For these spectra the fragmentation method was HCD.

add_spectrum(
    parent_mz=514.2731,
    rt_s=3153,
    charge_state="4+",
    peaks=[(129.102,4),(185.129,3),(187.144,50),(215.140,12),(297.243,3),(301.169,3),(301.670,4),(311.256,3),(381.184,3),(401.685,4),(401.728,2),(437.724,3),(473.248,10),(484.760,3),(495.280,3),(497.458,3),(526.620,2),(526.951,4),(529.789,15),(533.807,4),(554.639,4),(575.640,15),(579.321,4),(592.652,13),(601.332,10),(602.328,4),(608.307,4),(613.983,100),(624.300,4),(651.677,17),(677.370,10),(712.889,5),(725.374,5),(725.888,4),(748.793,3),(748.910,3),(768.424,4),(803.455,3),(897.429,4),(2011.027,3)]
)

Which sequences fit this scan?
- TLDFKEYVIALHM(+15.99)TTAGK, 99%

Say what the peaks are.
y1-H2O 129.102
internal IA 185.129
a2 187.144
b2 215.140
y7^2 381.184
y8^2 437.724
y9^2 473.248
y14^3 526.620
y14^3+i 526.951
y10^2 529.789
y15^3 575.640
y11^2 579.321
y16^3 613.983
y6 624.300
y17^3 651.677
y13^2 725.374
b7 897.429

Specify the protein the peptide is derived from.
Recoverin (RCVRN, P35243), residues 80 to 97.

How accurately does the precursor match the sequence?
That is an error of +3.8 ppm, since the calculated m/z is 514.2711.

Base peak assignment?
That's y16^3 at m/z 613.983, in other words the last 16 residues (DFKEYVIALHMTTAGK), charge 3+.

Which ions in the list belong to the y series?
y6, y7, y8, y9, y10, y11, y13, y14, y15, y16 and y17.